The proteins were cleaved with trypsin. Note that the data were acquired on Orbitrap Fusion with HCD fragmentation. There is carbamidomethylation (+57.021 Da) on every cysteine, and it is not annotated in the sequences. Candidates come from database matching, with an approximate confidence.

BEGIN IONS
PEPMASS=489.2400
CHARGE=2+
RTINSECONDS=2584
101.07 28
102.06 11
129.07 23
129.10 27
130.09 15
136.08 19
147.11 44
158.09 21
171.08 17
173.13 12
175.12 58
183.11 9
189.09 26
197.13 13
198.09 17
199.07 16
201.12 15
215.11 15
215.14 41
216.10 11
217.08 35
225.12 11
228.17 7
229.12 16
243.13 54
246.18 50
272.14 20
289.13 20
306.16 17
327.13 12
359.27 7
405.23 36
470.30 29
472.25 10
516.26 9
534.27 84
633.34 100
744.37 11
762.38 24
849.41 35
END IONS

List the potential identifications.
GASEVEVMR [confident, 99%]

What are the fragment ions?
a2 at 101.07, E immonium at 102.06, b2 at 129.07, y1-NH3 at 158.09, y1 at 175.12, internal SE-CO at 189.09, b3-H2O at 198.09, internal SE-H2O at 199.07, internal EV-CO at 201.12, b3 at 216.10, internal SE at 217.08, internal EV at 229.12, y2-NH3 at 289.13, y2 at 306.16, b4-H2O at 327.13, y3 at 405.23, y4-H2O at 516.26, y4 at 534.27, y5 at 633.34, y6-H2O at 744.37, y6 at 762.38, y7 at 849.41

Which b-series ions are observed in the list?
b2 and b3.

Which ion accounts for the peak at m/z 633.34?
At m/z 633.34 the ion is y5, which denotes the last 5 residues (VEVMR), charge 1+.